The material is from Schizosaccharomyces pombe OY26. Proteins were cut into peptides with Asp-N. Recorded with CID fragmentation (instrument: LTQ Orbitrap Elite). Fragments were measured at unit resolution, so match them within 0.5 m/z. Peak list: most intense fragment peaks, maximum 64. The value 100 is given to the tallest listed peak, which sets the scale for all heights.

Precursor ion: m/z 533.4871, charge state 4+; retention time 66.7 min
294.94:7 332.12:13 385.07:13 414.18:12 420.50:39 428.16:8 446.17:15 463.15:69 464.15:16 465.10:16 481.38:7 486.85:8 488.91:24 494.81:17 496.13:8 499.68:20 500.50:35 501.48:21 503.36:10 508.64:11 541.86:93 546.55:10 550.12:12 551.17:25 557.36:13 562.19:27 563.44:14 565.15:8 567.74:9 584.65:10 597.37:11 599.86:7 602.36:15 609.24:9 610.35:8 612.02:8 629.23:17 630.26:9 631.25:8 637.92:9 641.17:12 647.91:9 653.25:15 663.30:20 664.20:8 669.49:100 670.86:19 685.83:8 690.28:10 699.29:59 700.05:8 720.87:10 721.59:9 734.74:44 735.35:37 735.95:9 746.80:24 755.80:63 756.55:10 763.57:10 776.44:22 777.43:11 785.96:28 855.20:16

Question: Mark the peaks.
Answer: 463.15 -> y3 +C[Carbamidomethyl]FH, 663.30 -> y5 +TV, 428.16 -> b7 2+, 669.49 -> b13 2+, 734.74 -> b14 2+ +M, 690.28 -> a6, 562.19 -> y4 or b5, 464.15 -> y3 isotope, 664.20 -> y5 isotope

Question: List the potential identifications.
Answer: DSNNMRHPLTGGGMTVC[Carbamidomethyl]FH (confidence 0.99)

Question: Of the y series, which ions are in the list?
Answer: y3 and y5.

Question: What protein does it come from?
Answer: Squalene epoxidase erg1 (erg1, Q9C1W3), residues 293 to 311.